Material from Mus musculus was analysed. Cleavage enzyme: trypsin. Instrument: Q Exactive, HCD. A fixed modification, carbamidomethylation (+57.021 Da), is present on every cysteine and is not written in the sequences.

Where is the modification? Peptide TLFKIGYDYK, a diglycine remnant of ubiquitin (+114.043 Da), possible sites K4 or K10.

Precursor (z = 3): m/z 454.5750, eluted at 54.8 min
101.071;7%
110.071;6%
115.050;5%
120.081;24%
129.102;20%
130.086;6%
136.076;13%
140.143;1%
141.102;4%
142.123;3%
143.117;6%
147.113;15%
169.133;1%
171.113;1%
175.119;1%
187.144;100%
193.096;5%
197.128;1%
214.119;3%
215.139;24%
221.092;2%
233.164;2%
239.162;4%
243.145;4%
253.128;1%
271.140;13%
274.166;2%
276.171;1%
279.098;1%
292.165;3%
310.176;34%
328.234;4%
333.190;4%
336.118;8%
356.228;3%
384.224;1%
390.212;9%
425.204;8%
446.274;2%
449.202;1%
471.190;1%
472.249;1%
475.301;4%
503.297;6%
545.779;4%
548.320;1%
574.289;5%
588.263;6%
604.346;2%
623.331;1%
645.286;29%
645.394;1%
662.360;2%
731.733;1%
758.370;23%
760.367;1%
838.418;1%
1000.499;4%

The fragment evidence, y2 at 310.176, y5 at 645.286 and y6 at 758.370, agrees with K4 but not with K10. Result: site K4, TLFK[GG]IGYDYK.

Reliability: 99%
Identified fragments: 120.08: Imm-F; 129.10: y1-H2O; 130.09: y1-NH3; 136.08: Imm-Y; 143.12: internal-IG-CO; 147.11: y1; 171.11: internal-IG; 187.14: a2; 193.10: internal-GY-CO; 197.13: b2-H2O; 215.14: b2; 221.09: internal-GY; 279.10: internal-YD; 292.17: y2-H2O; 310.18: y2; 328.23: internal-K[GG]I-CO; 336.12: internal-GYD; 356.23: internal-K[GG]I; 390.21: internal-FK[GG]; 425.20: y3; 449.20: internal-IGYD; 503.30: internal-LFK[GG]; 574.29: y8^2+; 588.26: y4; 604.35: b4; 645.29: y5; 758.37: y6; 1000.50: y7